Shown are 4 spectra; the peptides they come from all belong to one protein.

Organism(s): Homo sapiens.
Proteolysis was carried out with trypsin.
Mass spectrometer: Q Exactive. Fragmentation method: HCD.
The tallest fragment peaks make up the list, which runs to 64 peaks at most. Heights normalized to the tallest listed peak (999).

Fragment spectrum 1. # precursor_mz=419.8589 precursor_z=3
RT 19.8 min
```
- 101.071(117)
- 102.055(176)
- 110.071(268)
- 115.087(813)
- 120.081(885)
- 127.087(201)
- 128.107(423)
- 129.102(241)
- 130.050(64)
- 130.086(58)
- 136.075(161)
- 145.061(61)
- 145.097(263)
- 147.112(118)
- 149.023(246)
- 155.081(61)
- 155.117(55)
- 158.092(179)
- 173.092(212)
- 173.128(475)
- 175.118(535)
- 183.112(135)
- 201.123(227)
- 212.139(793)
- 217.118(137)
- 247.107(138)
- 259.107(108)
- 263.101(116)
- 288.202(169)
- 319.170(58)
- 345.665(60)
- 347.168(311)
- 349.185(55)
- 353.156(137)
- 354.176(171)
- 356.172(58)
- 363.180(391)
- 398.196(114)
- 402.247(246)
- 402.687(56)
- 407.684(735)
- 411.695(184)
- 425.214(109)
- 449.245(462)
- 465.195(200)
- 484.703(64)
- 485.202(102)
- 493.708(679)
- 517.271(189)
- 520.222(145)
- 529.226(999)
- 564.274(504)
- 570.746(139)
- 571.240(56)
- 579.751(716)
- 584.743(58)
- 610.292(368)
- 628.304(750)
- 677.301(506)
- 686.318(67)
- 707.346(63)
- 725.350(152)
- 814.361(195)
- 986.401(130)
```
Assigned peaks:
mz,ion
175.118,y1+ +R
288.202,y2+ +L
402.247,y3+ +N
517.271,y4+ +D
677.301,y5+ +C(+57.02)
814.361,y6+ +H
407.684,y6++
465.195,y7++ +N(+0.98)
986.401,y8+ +G
493.708,y8++
529.226,y9++ +A
353.156,y9+++
579.751,y10++ +T
201.123,b2+ +VT
158.092,y1-NH3+
484.703,y8-H2O++
520.222,y9-H2O++
570.746,y10-H2O++
571.240,y10-NH3++
183.112,b2-H2O+
173.128,a2+
145.097,int TA-CO
155.081,int TA-H2O
173.092,int TA
110.071,imm(H)
Likeliest peptide: VTAGN(+0.98)HC(+57.02)DNLR
Match confidence: high, 99%

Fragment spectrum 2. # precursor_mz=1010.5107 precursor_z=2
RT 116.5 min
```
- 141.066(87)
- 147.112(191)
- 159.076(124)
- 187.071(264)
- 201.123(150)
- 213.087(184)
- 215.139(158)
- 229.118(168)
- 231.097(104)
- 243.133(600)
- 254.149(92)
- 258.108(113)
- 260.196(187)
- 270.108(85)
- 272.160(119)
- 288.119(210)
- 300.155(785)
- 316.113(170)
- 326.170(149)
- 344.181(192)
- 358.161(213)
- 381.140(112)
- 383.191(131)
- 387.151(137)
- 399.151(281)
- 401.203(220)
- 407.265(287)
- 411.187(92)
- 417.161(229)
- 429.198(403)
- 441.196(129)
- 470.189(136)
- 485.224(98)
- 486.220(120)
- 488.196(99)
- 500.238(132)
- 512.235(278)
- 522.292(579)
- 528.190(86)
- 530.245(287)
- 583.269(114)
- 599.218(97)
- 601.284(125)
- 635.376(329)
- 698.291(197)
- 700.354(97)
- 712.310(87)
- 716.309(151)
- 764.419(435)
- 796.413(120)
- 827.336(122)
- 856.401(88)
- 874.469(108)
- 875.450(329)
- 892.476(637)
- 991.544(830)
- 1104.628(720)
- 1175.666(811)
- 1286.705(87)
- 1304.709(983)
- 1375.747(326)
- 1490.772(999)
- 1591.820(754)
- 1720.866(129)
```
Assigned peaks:
mz,ion
147.112,y1+ +K
260.196,y2+ +L
407.265,y3+ +F
522.292,y4+ +D
635.376,y5+ +I
764.419,y6+ +E
892.476,y7+ +Q
991.544,y8+ +V
1104.628,y9+ +L
1175.666,y10+ +A
1304.709,y11+ +E
1375.747,y12+ +A
1490.772,y13+ +N(+0.98)
1591.820,y14+ +T
796.413,y14++
1720.866,y15+ +E
187.071,b2+ +AD
300.155,b3+ +L
429.198,b4+ +E
530.245,b5+ +T
716.309,b7+ +N(+0.98)A
874.469,y7-H2O+
875.450,y7-NH3+
1286.705,y11-H2O+
411.187,b4-H2O+
512.235,b5-H2O+
827.336,b8-H2O+
159.076,a2+
272.160,a3+
401.203,a4+
201.123,int DL-CO
213.087,int ET-H2O
215.139,int LE-CO
229.118,int DL
231.097,int ET
243.133,int LE
258.108,int QE
270.108,int TN(+0.98)A-H2O
288.119,int TN(+0.98)A
316.113,int N(+0.98)AE
326.170,int LET-H2O
344.181,int LET
358.161,int DLE
387.151,int N(+0.98)AEA
417.161,int ETN(+0.98)A
486.220,int QEID
Likeliest peptide: ADLETN(+0.98)AEALVQEIDFLK
Match confidence: high, 99%

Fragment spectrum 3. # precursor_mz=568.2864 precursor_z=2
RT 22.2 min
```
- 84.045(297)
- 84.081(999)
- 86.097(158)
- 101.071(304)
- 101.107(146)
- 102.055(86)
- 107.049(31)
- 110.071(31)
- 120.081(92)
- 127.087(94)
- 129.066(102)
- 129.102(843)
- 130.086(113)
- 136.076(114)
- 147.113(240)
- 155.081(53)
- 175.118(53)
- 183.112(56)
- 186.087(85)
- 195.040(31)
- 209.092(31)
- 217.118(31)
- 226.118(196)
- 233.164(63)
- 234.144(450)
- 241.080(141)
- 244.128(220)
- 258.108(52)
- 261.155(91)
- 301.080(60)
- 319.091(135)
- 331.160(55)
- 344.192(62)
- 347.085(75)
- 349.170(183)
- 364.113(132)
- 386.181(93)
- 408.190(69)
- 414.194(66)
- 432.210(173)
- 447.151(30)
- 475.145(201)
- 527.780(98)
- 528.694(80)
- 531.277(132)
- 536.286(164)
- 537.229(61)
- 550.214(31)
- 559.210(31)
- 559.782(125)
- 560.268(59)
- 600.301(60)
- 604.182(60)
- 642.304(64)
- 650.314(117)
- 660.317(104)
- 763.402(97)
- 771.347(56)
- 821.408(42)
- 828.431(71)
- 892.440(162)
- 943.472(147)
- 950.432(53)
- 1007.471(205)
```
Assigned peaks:
mz,ion
147.113,y1+ +K
261.155,y2+ +N
408.190,y3+ +M(+15.99)
537.229,y4+ +E
650.314,y5+ +L
763.402,y6+ +I
892.440,y7+ +E
1007.471,y8+ +N(+0.98)
244.128,b2+ +KN(+0.98)
129.102,y1-H2O+
130.086,y1-NH3+
344.192,y3-CH4SO+
943.472,y8-CH4SO+
226.118,b2-H2O+
101.107,a1+
536.286,precursor-CH4SO++
84.045,imm(E-H2O)
84.081,imm(K-NH3)
86.097,imm(L/I)
102.055,imm(E)
Likeliest peptide: KN(+0.98)EILEM(+15.99)NK
Match confidence: high, 99%

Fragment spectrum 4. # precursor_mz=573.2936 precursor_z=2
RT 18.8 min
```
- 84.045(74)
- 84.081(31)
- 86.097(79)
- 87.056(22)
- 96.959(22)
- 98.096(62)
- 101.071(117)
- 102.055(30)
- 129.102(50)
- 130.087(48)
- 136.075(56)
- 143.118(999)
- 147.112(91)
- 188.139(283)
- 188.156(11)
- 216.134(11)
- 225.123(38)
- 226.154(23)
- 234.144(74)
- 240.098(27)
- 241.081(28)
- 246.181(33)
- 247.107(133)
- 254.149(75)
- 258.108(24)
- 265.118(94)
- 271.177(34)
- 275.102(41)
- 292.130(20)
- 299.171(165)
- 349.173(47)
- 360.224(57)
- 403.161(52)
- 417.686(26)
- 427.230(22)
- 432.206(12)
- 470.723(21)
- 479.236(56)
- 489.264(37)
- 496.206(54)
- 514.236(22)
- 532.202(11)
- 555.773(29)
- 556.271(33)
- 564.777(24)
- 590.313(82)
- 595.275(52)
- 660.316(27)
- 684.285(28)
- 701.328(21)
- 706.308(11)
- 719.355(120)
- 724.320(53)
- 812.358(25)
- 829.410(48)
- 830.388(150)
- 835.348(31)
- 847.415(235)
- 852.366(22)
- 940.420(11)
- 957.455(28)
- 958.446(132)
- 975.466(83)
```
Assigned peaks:
mz,ion
147.112,y1+ +K
246.181,y2+ +V
360.224,y3+ +N
489.264,y4+ +E
590.313,y5+ +T
719.355,y6+ +E
847.415,y7+ +Q
975.466,y8+ +Q
299.171,b2+ +(+57.02)-LQ
427.230,b3+ +Q
556.271,b4+ +E
129.102,y1-H2O+
130.087,y1-NH3+
829.410,y7-H2O+
830.388,y7-NH3+
957.455,y8-H2O+
958.446,y8-NH3+
479.236,y8-H2O++
143.118,a1+
271.177,a2+
564.777,precursor-NH3++
240.098,int QE-H2O
258.108,int QE
84.045,imm(E-H2O)
84.081,imm(K-NH3)
86.097,imm(L/I)
87.056,imm(N)
101.071,imm(Q)
102.055,imm(E)
Likeliest peptide: (+57.02)-LQQETENVK
Match confidence: fairly high, 85%

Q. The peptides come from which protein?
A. Keratin, type II cuticular Hb2 (KRT82, Q9NSB4).

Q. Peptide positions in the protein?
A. ADLETNAEALVQEIDFLK (237-254), VTAGNHCDNLR (320-330), KNEILEMNK (333-341), LQQETENVK (346-354).

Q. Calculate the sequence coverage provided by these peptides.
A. They cover 47 of 513 residues (9%).